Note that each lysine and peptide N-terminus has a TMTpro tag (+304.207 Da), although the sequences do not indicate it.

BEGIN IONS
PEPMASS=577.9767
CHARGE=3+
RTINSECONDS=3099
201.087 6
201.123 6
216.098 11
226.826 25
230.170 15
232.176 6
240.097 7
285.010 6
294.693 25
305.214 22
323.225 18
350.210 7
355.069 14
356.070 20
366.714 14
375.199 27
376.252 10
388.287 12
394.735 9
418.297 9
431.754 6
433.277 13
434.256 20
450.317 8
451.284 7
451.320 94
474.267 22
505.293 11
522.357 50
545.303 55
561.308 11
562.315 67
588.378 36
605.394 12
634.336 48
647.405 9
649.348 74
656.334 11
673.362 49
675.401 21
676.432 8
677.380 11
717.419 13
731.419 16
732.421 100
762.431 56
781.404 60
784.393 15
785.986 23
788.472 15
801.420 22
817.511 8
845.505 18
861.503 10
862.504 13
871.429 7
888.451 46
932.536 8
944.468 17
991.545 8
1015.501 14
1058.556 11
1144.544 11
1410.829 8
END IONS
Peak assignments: 294.693 = y2^2 | 305.214 = cleaved tag | 350.210 = y3-H2O^2 | 376.252 = b1 | 394.735 = y4^2 | 451.320 = y1 | 505.293 = b2 | 588.378 = y2 | 634.336 = b3 | 717.419 = y3 | 781.404 = b4 | 944.468 = b5 | 1015.501 = b6 | 1144.544 = b7
Best hit: AEEFYAEHK
Confidence: 0.99
Mods: only the fixed ones
Intensity explained: 27%
Backbone bonds with an ion: 8 of 8
Protein match: Nucleoside diphosphate kinase (ndk, Q6MGU4)
Protein positions: 47-55
Species: Bdellovibrio bacteriovorus
Precursor neutral mass: 1730.908 Da
Probable second peptide in the scan: EQLGLSQQAVAER (3+), giving 375.199 = y3 | 474.267 = y4 | 545.303 = y5 | 562.315 = b2 | 673.362 = y6 | 675.401 = b3 | 732.421 = b4 | 801.420 = y7 | 845.505 = b5 | 888.451 = y8 | 932.536 = b6 | 1058.556 = y10

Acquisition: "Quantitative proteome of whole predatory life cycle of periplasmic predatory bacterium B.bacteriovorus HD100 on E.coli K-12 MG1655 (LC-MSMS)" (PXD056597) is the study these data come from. Biological source: Bdellovibrio bacteriovorus HD100. Cell pellets boiled in SDS/DTT, SP3 cleanup, trypsin digestion, TMTpro 18-plex labelling with pooled reference, high-pH reversed-phase prefractionation into 9 pools, nano-LC C18 DDA on Orbitrap with HCD. The sample: strain: HD100 and K-12 MG1655; material: cell pellet; genotype: wild type; medium: Ca/HEPES buffer. The peptides result from digestion with trypsin. The instrument in this experiment was Orbitrap Fusion Lumos.